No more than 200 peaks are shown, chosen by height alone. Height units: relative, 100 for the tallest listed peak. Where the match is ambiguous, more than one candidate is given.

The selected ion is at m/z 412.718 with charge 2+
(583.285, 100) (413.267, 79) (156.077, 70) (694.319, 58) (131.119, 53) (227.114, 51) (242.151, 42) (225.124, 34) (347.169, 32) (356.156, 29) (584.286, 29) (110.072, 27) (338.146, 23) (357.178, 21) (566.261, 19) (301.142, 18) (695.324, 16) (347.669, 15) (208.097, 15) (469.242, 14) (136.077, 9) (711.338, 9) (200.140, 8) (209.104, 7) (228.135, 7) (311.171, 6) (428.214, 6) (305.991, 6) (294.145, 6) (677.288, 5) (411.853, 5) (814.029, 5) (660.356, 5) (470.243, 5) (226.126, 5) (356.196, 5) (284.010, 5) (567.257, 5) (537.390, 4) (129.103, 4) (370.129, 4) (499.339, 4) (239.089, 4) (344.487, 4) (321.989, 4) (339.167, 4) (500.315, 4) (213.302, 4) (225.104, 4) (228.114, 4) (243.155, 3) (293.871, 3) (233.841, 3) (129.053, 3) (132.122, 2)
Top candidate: LQNIEAH
ID confidence: 0.99
Modified residues: none
Molecular formula: C35H57N11O12
Theoretical neutral mass: 823.4188 Da
Matched intensity: 70%
Cleavages seen: 6 of 6
Protein match: MAP3K12-binding inhibitory protein 1 (MBIP, Q9NS73)
Location: 252-258
Neutral mass: 823.421 Da
Order not shown by the fragments: none
Fragment annotation: immonium H at 110.072, y1 at 156.077, internal-NI-28 at 200.140, y2-18 at 209.104, b2-17 at 225.124, b2-17 isotope at 226.126, y2 at 227.114, internal-NI at 228.135, b2 at 242.151, b2 isotope at 243.155, y3-18 at 338.146, b3-17 at 339.167, y6-18(2+) at 347.169, y6-18(2+) isotope at 347.669, y3 at 356.156, b3 at 356.196, internal-NIE at 357.178, internal-NIEA at 428.214, y4 at 469.242, y4 isotope at 470.243, y5-17 at 566.261, y5 at 583.285, y5 isotope at 584.286, y6-17 at 694.319, y6-17 isotope at 695.324, y6 at 711.338

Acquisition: Sample source (organism): Homo sapiens. Fragmentation | HCD.